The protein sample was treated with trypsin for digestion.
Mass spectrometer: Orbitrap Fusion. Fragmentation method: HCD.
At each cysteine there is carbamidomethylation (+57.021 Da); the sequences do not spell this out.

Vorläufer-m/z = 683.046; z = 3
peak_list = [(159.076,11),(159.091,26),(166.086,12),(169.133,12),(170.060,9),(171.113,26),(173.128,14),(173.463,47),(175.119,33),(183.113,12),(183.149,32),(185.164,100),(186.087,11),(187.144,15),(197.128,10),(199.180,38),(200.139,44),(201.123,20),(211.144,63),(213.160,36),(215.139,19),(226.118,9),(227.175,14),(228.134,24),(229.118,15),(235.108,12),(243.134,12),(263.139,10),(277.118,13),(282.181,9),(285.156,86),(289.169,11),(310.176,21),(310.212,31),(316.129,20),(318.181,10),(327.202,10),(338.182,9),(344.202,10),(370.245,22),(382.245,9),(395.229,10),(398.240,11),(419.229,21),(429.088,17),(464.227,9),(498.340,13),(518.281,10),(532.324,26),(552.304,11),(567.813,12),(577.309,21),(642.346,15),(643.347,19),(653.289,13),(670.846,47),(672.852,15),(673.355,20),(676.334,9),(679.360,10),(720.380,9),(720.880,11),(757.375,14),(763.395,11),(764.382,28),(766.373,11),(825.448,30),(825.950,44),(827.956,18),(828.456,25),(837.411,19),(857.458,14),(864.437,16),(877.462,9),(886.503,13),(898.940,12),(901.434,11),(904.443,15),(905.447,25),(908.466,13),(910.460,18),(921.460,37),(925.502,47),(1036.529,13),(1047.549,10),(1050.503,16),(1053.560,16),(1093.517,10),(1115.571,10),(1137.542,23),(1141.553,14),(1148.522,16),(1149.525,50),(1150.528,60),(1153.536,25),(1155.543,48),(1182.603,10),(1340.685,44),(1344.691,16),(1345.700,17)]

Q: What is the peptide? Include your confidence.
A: VANLPLVPQTHIPDEIYK (confident, 99%)

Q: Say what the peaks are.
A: 310.176 y2 | 552.304 y4 | 764.382 y6 | 877.462 y7 | 1115.571 y9 | 1340.685 y11 | 670.846 y11^2+ | 720.380 y12^2+ | 825.448 y14^2+ | 171.113 b2 | 285.156 b3 | 398.240 b4 | 370.245 a4 | 720.880 y12^2+ isotope | 825.950 y14^2+ isotope

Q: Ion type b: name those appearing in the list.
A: b2, b3 and b4.